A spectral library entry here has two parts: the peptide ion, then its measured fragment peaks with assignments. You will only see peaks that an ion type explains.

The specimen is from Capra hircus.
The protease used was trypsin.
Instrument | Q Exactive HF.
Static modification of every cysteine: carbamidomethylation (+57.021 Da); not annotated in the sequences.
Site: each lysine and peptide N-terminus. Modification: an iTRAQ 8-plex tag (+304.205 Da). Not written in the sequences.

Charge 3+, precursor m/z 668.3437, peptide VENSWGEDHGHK
    110.07	999 [immonium H]
    159.09	272 [immonium W]
    167.09	131 [int HG-CO]
    195.09	200 [int HG]
    294.69	103 [y(2)^2]
    305.21	207 [tag ion]
    323.20	72 [y(3)^2]
    376.28	80 [a(1)]
    391.73	154 [y(4)^2]
    404.28	388 [b(1)]
    451.32	470 [y(1)]
    533.32	182 [b(2)]
    588.37	255 [y(2)]
    645.40	284 [y(3)]
    647.37	181 [b(3)]
    706.40	67 [a(4)]
    734.40	185 [b(4)]
    782.46	99 [y(4)]
    1083.54	66 [y(7)]
    1106.54	66 [b(7)]
    1221.56	195 [b(8)]
Confidence: 99%